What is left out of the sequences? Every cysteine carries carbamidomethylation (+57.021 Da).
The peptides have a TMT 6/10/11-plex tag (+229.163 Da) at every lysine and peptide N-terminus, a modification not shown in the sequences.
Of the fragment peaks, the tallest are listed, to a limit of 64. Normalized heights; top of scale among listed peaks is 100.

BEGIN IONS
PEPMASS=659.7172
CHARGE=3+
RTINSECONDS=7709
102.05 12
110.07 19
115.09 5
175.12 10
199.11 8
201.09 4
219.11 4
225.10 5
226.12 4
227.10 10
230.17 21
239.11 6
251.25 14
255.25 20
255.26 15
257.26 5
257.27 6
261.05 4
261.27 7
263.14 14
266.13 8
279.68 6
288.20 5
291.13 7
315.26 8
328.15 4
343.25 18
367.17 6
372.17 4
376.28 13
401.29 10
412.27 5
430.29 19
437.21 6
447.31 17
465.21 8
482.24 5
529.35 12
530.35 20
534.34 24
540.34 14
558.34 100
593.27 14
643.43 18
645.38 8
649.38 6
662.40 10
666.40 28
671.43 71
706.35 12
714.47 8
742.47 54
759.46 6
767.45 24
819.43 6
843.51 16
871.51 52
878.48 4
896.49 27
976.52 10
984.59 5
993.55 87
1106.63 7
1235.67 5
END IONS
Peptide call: LSQLAELPETHQLLR
Assignment confidence: almost certain
Other contenders: n/a
Modified residues: only the fixed ones
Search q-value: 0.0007
Neutral mass: 1976.130 Da
Termini: one end was not made by the enzyme
Residues whose order the peaks leave open: none
Explained peaks: 102.05 = E immonium, 110.07 = H immonium, 175.12 = y1, 199.11 = int PE-CO, 201.09 = int AE, 227.10 = int PE, 230.17 = whole tag, 239.11 = int TH, 266.13 = int HQ, 288.20 = y2, 315.26 = a1, 328.15 = int PET, 343.25 = b1, 367.17 = int THQ, 401.29 = y3, 412.27 = b2-H2O, 430.29 = b2, 465.21 = int PETH, 529.35 = y4, 530.35 = a3, 540.34 = b3-H2O, 558.34 = b3, 593.27 = int PETHQ, 643.43 = a4, 649.38 = y5-NH3, 666.40 = y5, 671.43 = b4, 706.35 = int PETHQL, 714.47 = a5, 742.47 = b5, 767.45 = y6, 843.51 = a6, 871.51 = b6, 878.48 = y7-H2O, 896.49 = y7, 976.52 = y8-NH3, 984.59 = b7, 993.55 = y8, 1106.63 = y9, 1235.67 = y10

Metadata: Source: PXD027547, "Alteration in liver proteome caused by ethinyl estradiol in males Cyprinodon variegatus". Species sampled: Cyprinodon variegatus. Experimental condition: run type: fraction series; material: liver; sex: male; TMT mix: 5 ethinyl estradiol 100 ng/L pools and 5 solvent control (DMSO) pools; time: 7 days exposure. For digestion, trypsin was used. What were the spectra measured on? LTQ Orbitrap Elite.